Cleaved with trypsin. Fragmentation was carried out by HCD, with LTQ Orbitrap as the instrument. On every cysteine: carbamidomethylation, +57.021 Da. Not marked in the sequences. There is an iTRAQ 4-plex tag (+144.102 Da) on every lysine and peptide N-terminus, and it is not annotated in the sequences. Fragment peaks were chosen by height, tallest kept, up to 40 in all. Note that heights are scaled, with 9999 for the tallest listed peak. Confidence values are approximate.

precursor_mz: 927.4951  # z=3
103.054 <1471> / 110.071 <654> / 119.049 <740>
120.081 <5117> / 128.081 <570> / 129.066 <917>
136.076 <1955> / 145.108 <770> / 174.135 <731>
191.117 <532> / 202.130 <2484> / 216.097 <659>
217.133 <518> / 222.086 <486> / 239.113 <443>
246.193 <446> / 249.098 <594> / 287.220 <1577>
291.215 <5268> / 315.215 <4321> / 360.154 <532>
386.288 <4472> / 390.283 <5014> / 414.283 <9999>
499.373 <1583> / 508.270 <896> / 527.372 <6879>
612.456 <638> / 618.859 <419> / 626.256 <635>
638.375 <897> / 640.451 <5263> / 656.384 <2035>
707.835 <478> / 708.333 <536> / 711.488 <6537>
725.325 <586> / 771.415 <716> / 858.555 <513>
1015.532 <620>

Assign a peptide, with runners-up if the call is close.
GLVLIAFSQYLQQCPFDEHVK
Probability: 99%
Close rivals: none

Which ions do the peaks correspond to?
y1 (291.215); y2 (390.283); y4 (656.384); y5 (771.415); y7 (1015.532); y7(2+) (508.270); b1 (202.130); b2 (315.215); b3 (414.283); b4 (527.372); b5 (640.451); b6 (711.488); b7 (858.555); y4-18 (638.375); y10-17(2+) (707.835); a1 (174.135); a2 (287.220); a3 (386.288); a4 (499.373); a5 (612.456); internal-SQ (216.097); internal-PFD (360.154); internal-PFDEH (626.256); internal-PFDEHV (725.325); Imm-H (110.071); Imm-F (120.081); Imm-Y (136.076); tag ion (145.108); y10-17(2+) iso1 (708.333)

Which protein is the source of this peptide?
Albumin (ALB, P02769, Bos taurus), residues 45 to 65.